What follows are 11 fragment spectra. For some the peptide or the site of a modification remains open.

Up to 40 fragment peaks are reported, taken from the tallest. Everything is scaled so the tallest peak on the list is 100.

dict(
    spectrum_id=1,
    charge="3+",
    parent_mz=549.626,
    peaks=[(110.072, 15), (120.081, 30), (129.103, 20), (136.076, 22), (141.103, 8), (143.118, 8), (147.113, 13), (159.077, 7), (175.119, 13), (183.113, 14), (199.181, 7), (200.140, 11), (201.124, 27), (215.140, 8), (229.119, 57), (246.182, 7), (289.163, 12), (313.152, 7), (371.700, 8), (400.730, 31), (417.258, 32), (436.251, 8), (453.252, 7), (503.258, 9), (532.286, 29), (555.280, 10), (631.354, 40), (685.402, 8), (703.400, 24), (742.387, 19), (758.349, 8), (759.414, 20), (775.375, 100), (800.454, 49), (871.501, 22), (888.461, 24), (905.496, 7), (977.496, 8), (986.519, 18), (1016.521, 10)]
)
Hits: {"NLREFDLQVDNRK": 0.99}
Elemental formula: C70H115N23O23
Taxon: Homo sapiens
Peak annotations:
mz,ion
775.375,b(6)
229.119,DL internal
631.354,y(5)
417.258,y(3)
120.081,imm. F
532.286,y(4)
201.124,DL-CO internal
888.461,b(7)
129.103,y(1)-H2O
759.414,y(6)
742.387,y(6)-NH3
147.113,y(1)
200.140,a(2)
1016.521,b(8)
371.700,y(6)-NH3++
758.349,b(6)-NH3

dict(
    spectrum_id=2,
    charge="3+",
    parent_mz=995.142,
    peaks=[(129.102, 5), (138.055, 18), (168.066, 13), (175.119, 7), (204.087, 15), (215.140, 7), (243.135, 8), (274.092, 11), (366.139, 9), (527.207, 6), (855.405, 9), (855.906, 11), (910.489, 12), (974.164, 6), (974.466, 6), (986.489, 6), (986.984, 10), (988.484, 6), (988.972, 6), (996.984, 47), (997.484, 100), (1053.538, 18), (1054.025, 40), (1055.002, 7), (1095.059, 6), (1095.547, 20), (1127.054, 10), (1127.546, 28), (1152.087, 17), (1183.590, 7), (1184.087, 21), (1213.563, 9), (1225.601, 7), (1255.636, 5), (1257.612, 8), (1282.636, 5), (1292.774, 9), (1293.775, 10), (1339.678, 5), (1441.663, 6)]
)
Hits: {"LENNM[+15.9949]LM[+15.9949]LPSVRPQDAGTYVC[+57.0215]TATNR": 0.90}
Elemental formula: C123H203N37O43S3
Taxon: Homo sapiens
Peak annotations:
mz,ion
997.484,y(18)++ iso1
996.984,y(18)++
1053.538,y(19)++
855.906,y(15)++ iso1
1127.054,y(20)++
1213.563,y(11)
855.405,y(15)++
243.135,b(2)
175.119,y(1)
1183.590,y(21)++
215.140,a(2)
988.484,y(18)-NH3++

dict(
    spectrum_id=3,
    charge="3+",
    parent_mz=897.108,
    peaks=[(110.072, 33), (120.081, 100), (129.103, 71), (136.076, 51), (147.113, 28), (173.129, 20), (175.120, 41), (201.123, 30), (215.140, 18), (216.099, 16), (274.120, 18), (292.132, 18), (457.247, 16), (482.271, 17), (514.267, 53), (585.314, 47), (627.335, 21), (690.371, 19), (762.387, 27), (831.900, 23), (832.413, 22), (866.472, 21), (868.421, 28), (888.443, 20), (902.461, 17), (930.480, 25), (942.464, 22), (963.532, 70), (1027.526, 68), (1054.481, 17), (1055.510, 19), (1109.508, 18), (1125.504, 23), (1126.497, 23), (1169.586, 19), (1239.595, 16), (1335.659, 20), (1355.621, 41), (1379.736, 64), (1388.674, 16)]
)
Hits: {"KLGIDDLVHFDFM[+15.9949]DPPAPETLM[+15.9949]R": 0.60}
Peak annotations:
mz,ion
120.081,imm. F
963.532,y(9)-CH4SO
1027.526,y(9)
514.267,y(9)++
175.120,y(1)
110.072,imm. H
762.387,y(6)
930.480,y(8)
831.900,b(14)++
866.472,y(8)-CH4SO
627.335,b(11)++
482.271,y(9)-CH4SO++

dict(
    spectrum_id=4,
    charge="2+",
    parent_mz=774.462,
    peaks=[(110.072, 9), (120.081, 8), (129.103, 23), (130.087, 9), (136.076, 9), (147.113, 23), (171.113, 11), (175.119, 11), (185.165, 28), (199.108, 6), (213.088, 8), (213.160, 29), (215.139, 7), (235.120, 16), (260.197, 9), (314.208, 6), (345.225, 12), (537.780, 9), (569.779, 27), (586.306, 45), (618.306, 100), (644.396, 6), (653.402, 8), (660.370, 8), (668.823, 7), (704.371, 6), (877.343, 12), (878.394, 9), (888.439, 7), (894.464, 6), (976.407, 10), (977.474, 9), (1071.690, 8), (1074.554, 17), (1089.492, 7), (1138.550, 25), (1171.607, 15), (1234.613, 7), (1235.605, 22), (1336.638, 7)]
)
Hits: {"IEPHTGLLLLSVQK": 0.60}
Peak annotations:
mz,ion
147.113,y(1)
129.103,y(1)-H2O
110.072,imm. H
130.087,y(1)-NH3
653.402,y(12)++
1071.690,y(10)
215.139,a(2)
644.396,y(12)-H2O++

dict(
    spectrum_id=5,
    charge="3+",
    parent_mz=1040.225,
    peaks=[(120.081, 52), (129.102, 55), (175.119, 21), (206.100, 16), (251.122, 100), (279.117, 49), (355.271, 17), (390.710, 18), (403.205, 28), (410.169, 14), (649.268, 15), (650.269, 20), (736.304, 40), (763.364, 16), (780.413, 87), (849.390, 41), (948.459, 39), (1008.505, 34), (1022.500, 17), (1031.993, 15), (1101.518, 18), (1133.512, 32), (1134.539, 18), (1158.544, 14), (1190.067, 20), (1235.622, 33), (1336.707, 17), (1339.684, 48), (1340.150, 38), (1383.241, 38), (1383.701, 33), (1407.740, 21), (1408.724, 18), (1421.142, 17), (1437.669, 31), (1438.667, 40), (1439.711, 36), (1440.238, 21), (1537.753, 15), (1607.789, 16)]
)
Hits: {"KLISPESTVMLLEAQAATGGIIDPHRNEK": 0.60}
Peak annotations:
mz,ion
780.413,y(6)
129.102,y(1)-H2O
1407.740,y(13)
390.710,y(6)++
1336.707,y(12)
355.271,b(3)

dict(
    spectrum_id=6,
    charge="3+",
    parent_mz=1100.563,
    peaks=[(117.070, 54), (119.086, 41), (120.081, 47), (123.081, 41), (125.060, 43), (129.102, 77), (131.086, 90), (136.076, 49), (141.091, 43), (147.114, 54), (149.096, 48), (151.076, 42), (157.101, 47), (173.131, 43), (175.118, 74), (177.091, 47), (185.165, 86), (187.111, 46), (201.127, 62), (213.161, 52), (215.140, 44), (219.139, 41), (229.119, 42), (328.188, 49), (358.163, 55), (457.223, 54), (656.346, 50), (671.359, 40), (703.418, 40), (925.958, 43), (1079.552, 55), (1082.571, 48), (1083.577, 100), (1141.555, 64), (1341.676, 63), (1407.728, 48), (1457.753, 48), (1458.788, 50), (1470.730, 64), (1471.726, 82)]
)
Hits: {"VLDELTLSKTDLEMQIESLNEELAYM[+15.9949]KK": 0.90}
Elemental formula: C143H239N33O51S2
Taxon: Homo sapiens
Peak annotations:
mz,ion
1083.577,b(10)-NH3
185.165,a(2)
1471.726,y(12) iso1
129.102,y(1)-H2O
1470.730,y(12)
1141.555,y(9)
1341.676,y(11)
358.163,LDE internal
457.223,b(4)
147.114,y(1)
213.161,b(2)
656.346,y(5)
136.076,imm. Y
328.188,b(3)
1457.753,b(13)
671.359,b(6)

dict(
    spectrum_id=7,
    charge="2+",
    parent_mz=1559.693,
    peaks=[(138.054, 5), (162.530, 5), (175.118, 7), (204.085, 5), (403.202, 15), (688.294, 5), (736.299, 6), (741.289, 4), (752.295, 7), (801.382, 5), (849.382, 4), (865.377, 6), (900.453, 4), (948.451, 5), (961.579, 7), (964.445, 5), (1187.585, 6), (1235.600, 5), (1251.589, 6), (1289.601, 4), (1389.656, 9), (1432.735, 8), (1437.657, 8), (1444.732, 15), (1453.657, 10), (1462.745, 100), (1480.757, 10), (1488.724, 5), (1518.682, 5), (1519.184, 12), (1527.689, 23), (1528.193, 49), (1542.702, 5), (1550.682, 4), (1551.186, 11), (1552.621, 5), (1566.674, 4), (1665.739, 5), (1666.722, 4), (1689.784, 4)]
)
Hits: {"MFFDAELSQMQTHVSDTSVVLSM[+15.9949]DNNR": 0.90}
Elemental formula: C130H204N36O47S3
Taxon: Homo sapiens
Peak annotations:
mz,ion
1528.193,parent-CH4SO++ iso1
1527.689,parent-CH4SO++
403.202,y(3)
1551.186,parent-NH3++
1453.657,y(13)
1389.656,y(13)-CH4SO
175.118,y(1)
752.295,y(6)
865.377,y(7)
1251.589,y(11)
688.294,y(6)-CH4SO
964.445,y(8)
801.382,y(7)-CH4SO
1665.739,b(14)
1488.724,y(14)-CH4SO
741.289,b(6)
1550.682,parent-H2O++
900.453,y(8)-CH4SO
1689.784,y(15)
1566.674,b(13)
1289.601,y(23)++

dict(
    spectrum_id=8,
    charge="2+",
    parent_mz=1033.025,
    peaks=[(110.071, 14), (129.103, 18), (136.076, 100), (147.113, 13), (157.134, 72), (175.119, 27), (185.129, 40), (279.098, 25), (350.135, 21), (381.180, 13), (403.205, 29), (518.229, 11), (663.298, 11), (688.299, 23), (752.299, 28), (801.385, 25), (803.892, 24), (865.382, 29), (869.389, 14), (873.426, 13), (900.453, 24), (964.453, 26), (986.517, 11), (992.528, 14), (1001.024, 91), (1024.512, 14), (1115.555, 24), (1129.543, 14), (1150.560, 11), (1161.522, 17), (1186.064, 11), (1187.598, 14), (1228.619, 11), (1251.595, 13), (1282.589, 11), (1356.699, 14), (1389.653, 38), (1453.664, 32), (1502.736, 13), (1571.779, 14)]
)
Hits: {"RTMQNLEIELQSQLSM[+15.9949]K": 0.90}
Elemental formula: C85H149N25O30S2
Taxon: Homo sapiens
Peak annotations:
mz,ion
1001.024,parent-CH4SO++
1115.555,b(9)
129.103,y(1)-H2O
1571.779,b(13)
1356.699,b(11)
1024.512,parent-NH3++
147.113,y(1)
381.180,y(3)
873.426,b(7)
986.517,b(8)
1228.619,b(10)

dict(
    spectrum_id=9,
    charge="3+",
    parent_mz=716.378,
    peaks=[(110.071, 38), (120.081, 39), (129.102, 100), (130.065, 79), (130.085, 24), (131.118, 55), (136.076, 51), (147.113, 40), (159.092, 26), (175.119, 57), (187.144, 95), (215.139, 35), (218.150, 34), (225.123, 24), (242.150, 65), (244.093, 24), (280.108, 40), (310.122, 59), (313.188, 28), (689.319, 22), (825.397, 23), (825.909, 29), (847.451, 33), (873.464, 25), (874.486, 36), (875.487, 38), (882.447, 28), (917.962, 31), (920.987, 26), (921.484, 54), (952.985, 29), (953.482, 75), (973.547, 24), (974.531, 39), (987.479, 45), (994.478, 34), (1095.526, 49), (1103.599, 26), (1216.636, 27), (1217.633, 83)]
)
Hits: {"LDSTRLEGDLSLADKDVTAK": 0.60}
Peak annotations:
mz,ion
129.102,y(1)-H2O
987.479,b(9)
147.113,y(1)
218.150,y(2)
847.451,y(8)
130.085,y(1)-NH3

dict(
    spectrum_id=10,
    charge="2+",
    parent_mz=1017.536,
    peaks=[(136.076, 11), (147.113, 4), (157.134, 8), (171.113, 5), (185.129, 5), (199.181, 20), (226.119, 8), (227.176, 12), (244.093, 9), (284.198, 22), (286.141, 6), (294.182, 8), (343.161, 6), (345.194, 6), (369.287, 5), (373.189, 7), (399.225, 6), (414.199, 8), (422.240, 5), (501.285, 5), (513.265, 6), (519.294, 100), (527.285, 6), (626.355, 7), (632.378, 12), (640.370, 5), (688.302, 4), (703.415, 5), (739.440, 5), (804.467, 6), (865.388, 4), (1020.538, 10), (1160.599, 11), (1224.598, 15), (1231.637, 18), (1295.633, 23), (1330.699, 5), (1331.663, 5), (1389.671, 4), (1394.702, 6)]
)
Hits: {"IIGLDQVAGM[+15.9949]SETALPGAFK": 0.99}
Elemental formula: C90H148N22O29S
Taxon: Homo sapiens
Peak annotations:
mz,ion
519.294,y(5)
1295.633,y(13)
284.198,b(3)
199.181,a(2)
1231.637,y(13)-CH4SO
1224.598,y(12)
632.378,y(6)
227.176,b(2)
1160.599,y(12)-CH4SO
1020.538,y(10)
244.093,DQ internal
294.182,y(2)
226.119,PGA internal
414.199,GLDQ internal
157.134,AL-CO internal
373.189,PGAF internal
399.225,IGLD internal
1394.702,y(14)
804.467,y(8)
286.141,GLD internal
343.161,DQV internal
640.370,b(6)
703.415,y(7)
171.113,IG internal
1330.699,y(14)-CH4SO
1331.663,b(13)
185.129,AL internal
739.440,b(7)
422.240,y(4)
147.113,y(1)

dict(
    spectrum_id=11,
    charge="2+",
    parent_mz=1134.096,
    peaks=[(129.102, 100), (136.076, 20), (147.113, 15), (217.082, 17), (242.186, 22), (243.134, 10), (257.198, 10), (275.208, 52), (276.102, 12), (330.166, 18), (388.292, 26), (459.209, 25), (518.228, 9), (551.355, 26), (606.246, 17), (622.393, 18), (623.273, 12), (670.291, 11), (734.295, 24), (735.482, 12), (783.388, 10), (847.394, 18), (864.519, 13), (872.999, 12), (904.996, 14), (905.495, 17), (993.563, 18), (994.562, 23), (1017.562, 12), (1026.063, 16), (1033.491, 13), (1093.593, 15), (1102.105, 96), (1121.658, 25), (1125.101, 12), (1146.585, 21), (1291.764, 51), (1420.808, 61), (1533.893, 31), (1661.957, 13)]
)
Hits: {"TDLEM[+15.9949]QIEGLKEELAYLKK": 0.99}
Elemental formula: C100H167N23O34S
Taxon: Homo sapiens
Peak annotations:
mz,ion
129.102,y(1)-H2O
1420.808,y(12)
275.208,y(2)
1291.764,y(11)
1533.893,y(13)
551.355,y(4)
388.292,y(3)
459.209,b(4)
1121.658,y(9)
242.186,LK internal
136.076,imm. Y
993.563,y(8)
330.166,b(3)
847.394,b(7)
622.393,y(5)
606.246,b(5)
905.495,y(15)++ iso1
217.082,b(2)
1026.063,y(17)++
147.113,y(1)
904.996,y(15)++
1661.957,y(14)
864.519,y(7)
276.102,M[+15.9949]Q internal
1125.101,parent-H2O++
872.999,y(15)-CH4SO++
735.482,y(6)
783.388,b(7)-CH4SO
243.134,LE internal
257.198,y(2)-H2O
518.228,LEM[+15.9949]Q internal

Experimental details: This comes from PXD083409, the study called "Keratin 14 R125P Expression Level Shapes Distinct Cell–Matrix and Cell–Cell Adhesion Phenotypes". Source organism: Homo sapiens. For digestion, trypsin was used. The data come from Q Exactive HF.